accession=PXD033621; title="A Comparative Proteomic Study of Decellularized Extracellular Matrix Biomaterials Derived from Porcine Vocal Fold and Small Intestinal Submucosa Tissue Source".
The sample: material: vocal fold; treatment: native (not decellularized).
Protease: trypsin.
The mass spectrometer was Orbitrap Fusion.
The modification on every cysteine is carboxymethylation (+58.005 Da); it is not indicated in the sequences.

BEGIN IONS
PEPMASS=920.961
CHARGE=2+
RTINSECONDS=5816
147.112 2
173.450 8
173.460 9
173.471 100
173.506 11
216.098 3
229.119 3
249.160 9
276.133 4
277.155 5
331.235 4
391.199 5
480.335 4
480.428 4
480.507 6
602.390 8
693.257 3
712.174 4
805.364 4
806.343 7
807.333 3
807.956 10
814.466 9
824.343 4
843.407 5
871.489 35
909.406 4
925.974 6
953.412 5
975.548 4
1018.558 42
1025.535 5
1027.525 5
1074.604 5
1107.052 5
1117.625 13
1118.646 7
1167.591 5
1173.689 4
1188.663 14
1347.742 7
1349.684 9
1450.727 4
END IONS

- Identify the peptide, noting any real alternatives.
  LYNTCAVFGPDGTLLAK (99%)

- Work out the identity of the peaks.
  y10 1018.558, y9 871.489, y12 1188.663, y11 1117.625, a2 249.160, y8 814.466, y13 1349.684, y6 602.390, b7-NH3 806.343, b3 391.199, b8-NH3 953.412, b2 277.155, y14 1450.727, b7-H2O 805.364, y3 331.235, int(NT) 216.098, y1 147.112

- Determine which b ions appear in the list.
  b2 and b3.

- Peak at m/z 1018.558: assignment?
  At m/z 1018.558: y10, corresponding to the last 10 residues (FGPDGTLLAK), charge 1+.

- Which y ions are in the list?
  y1, y3, y6, y8, y9, y10, y11, y12, y13 and y14.

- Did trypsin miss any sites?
  No, none.